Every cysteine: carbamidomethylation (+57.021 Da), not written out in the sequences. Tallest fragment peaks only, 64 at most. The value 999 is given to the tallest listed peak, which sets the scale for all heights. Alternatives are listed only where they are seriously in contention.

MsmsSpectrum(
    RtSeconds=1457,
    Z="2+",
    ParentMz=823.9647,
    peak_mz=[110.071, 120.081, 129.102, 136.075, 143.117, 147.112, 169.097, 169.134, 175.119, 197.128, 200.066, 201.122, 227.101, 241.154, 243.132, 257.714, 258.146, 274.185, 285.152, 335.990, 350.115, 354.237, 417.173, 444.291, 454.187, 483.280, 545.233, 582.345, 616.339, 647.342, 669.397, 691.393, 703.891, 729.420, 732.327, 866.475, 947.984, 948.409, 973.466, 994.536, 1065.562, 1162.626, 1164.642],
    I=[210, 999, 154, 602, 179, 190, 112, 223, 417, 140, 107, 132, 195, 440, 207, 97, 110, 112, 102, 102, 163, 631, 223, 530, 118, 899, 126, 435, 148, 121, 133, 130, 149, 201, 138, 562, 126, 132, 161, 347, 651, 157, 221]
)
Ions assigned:
- y1, 175.119
- y2, 274.185
- y4, 444.291
- y6, 616.339
- y7, 729.420
- y8, 866.475
- y9, 994.536
- y10, 1065.562
- y11, 1164.642
- y12^2, 647.342
- y13^2, 703.891
- b2, 241.154
- b3, 354.237
- b4, 483.280
- b5, 582.345
- internal LE, 243.132
- H immonium, 110.071
Matches:
* (fo)-LVLEVAQHLGDGIVR [probable, 90%]
Modified residues: formylation on the N-terminus; Precursor error: -0.2 ppm; Intensity explained: 55%; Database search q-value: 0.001; From protein: ATP synthase F(1) complex catalytic subunit beta, mitochondrial (atp5f1b, Q55CS9); Position in protein: 145-159; Species: Dictyostelium discoideum; Precursor neutral mass: 1645.915 Da; Order not fixed by the main ion series: L1-V2, G10-D11, G12-I13

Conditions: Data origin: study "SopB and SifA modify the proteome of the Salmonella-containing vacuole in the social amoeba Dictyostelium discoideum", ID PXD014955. The study covers Dictyostelium discoideum and Salmonella enterica subsp. enterica serovar Typhimurium str. 14028S. Vacuole-enriched fractions run on NuPAGE 4-12% gel, each lane cut into 10 slices, reduced, alkylated, in-gel trypsin digestion, C18 desalting; nano-LC (EASY-nLC 1000, 15 cm C18, 30 min gradient) on Q Exactive Plus, DDA top-10 HCD. Sample conditions: fraction: gel slice 6. Proteolysis was carried out with trypsin. Fragmentation used: HCD.